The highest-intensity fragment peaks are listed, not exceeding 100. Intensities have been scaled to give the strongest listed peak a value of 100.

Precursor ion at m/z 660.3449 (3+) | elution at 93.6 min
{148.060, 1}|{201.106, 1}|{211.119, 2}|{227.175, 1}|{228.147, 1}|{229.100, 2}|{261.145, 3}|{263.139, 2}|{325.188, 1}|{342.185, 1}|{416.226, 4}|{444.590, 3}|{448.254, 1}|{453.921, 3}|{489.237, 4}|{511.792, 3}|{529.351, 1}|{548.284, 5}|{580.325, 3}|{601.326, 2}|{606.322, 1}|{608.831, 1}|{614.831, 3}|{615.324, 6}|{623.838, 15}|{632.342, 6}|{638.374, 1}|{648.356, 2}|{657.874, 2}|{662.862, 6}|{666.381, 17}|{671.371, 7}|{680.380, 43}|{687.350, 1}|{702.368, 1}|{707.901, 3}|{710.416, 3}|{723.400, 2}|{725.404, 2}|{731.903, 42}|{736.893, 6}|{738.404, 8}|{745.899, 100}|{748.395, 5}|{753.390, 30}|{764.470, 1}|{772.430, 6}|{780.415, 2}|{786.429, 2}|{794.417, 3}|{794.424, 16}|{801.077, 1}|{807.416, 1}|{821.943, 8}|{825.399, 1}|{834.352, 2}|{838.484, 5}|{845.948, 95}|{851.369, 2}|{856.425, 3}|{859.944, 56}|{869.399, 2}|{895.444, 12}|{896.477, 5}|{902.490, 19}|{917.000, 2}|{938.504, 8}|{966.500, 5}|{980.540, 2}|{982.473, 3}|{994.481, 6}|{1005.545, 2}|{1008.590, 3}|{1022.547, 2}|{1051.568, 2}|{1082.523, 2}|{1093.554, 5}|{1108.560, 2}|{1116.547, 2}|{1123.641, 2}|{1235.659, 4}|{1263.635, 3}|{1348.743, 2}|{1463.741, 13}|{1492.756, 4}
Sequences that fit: {"ARPALEDLRHSLMPMLE": 0.99}
Mods: none
Formula: C85H143N25O25S2
Mass error: +0.0 ppm
Intensity explained: 46%
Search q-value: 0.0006
Protein match: Apolipoprotein A-I (Apoa1, Q00623)
Cleavage: one end was not made by the enzyme
Residues the ladder does not order: A1-R2, P3-D7, L8-R9
Annotation:
148.060: y(1)
261.145: y(2)
489.237: y(4)
228.147: b(2)
753.390: b(7)
511.792: b(9)^2
580.325: b(10)^2
623.838: b(11)^2
680.380: b(12)^2
745.899: b(13)^2
794.424: b(14)^2
859.944: b(15)^2
548.284: y(9)-H2O^2
211.119: b(2)-NH3
1005.545: b(9)-NH3
614.831: b(11)-H2O^2
615.324: b(11)-NH3^2
671.371: b(12)-H2O^2
736.893: b(13)-H2O^2
201.106: int MP-CO
229.100: int MP
342.185: int LMP

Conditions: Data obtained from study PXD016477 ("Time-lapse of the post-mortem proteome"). The sample under study is from Mus musculus. Sample conditions: strain: CBB6F1; material: mandible (dentary); genotype: wild type; treatment: post-mortem at 21 °C; time: 24 h post-mortem. The proteins underwent trypsin digestion. Data acquired on Q Exactive.